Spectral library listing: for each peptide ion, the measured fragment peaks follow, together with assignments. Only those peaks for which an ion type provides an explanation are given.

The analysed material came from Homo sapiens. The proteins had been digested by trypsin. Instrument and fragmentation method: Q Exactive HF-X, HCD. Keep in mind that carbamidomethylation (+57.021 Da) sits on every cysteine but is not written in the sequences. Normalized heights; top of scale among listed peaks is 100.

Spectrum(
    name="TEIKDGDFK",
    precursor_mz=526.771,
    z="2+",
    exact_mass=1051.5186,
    msms=[(129.1027, 78, "y1-H2O"), (147.1130, 32, "y1"), (203.1029, 59, "a2"), (231.0979, 100, "b2"), (277.1548, 22, "y2-NH3"), (294.1819, 86, "y2"), (416.1796, 15, "internal KDGD"), (581.2579, 33, "y5"), (709.3538, 32, "y6"), (759.3533, 25, "b7"), (822.4399, 35, "y7")]
)
Assignment confidence: near certain, 99%

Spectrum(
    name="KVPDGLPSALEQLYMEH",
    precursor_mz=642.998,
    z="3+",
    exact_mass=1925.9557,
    msms=[(102.0558, 27, "imm(E)"), (110.0715, 19, "imm(H)"), (156.0772, 100, "y1"), (267.1092, 23, "y2-H2O"), (285.1179, 41, "y2"), (383.1913, 37, "internal PDGL"), (416.1594, 37, "y3"), (579.2267, 74, "y4"), (610.3533, 35, "b6"), (692.3090, 36, "y5"), (776.4306, 22, "b8-H2O"), (865.4753, 29, "b9"), (949.4030, 34, "y7")]
)
Assignment confidence: near certain, 99%

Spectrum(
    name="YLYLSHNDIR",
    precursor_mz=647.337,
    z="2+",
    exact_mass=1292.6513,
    msms=[(136.0762, 65, "imm(Y)"), (175.1203, 20, "y1"), (201.1236, 47, "internal LS"), (229.1190, 14, "internal DI"), (249.1604, 79, "a2"), (277.1569, 58, "b2"), (288.2038, 100, "y2"), (440.2180, 15, "b3"), (509.2570, 26, "y8(2+)"), (654.3286, 15, "y5"), (741.3633, 57, "y6"), (854.4476, 35, "y7"), (1017.5147, 37, "y8")]
)
Assignment confidence: near certain, 99%

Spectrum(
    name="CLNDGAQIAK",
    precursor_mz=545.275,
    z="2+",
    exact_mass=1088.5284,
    msms=[(101.0720, 12, "imm(Q)"), (129.1028, 18, "y1-H2O"), (133.0430, 23, "a1"), (147.1128, 14, "y1"), (200.1398, 14, "y2-H2O"), (218.1501, 10, "y2"), (228.1353, 10, "internal LN"), (246.1269, 100, "a2"), (274.1231, 15, "b2"), (587.3438, 15, "y6"), (702.3661, 11, "y7"), (816.4152, 31, "y8")]
)
Assignment confidence: near certain, 99%

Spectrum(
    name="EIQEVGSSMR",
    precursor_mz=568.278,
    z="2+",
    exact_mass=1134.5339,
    msms=[(101.0716, 32, "imm(Q)"), (102.0556, 3, "a1"), (158.0935, 3, "y1-NH3"), (175.1193, 11, "y1"), (215.1397, 61, "a2"), (225.1240, 18, "b2-H2O"), (230.1142, 5, "internal QE-CO"), (240.0985, 7, "internal QE-H2O"), (242.1498, 6, "internal IQ"), (243.1332, 5, "b2"), (258.1090, 34, "internal QE"), (306.1595, 5, "y2"), (318.6609, 4, "y6(2+)"), (353.1831, 39, "b3-H2O"), (357.1783, 6, "internal QEV"), (371.1950, 9, "b3"), (393.1911, 9, "y3"), (438.2065, 46, "y8-H2O(2+)"), (480.2275, 10, "y4"), (482.2269, 16, "b4-H2O"), (500.2335, 6, "b4"), (519.2382, 4, "y5-H2O"), (537.2467, 100, "y5"), (636.3152, 47, "y6"), (747.3472, 6, "y7-H2O"), (765.3580, 48, "y7"), (876.3862, 9, "y8-NH3"), (893.4172, 36, "y8")]
)
Assignment confidence: near certain, 99%